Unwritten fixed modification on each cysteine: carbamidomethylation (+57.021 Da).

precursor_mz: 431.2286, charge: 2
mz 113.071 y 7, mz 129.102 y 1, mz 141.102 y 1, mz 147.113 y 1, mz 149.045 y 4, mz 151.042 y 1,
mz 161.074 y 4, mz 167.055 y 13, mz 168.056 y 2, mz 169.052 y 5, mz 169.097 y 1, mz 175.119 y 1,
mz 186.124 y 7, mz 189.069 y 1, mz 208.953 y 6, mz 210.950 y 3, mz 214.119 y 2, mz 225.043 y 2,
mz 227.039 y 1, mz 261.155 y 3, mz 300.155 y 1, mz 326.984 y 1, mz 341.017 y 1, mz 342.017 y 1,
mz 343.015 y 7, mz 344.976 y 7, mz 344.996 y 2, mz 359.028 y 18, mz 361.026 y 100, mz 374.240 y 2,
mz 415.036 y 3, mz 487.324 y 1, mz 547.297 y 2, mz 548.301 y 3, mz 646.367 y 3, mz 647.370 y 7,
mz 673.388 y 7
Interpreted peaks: 147.113 -> y1 +K | 261.155 -> y3 +GG | 374.240 -> y4 +L | 487.324 -> y5 +L | 673.388 -> y7 +GE | 189.069 -> b2 +GM | 129.102 -> y1-H2O | 186.124 -> y2-H2O | 161.074 -> a2
Best hit: GMGELLGGK [90%]
Formula: C36H64N10O12S
Matched intensity: 12%
Bonds covered: 5 of 8
Organism: Phaffia rhodozyma
Observed mass: 860.443 Da

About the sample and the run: The sample under study is from Phaffia rhodozyma. Sample conditions: strain: CBS 6938; genotype: wild type; material: cells; time: 12 h culture; extract: K-ε-GG ubiquitin remnant peptide enrichment. The peptides come from proteins digested with trypsin. For these measurements the instrument was Q Exactive HF-X and fragmentation was done by HCD.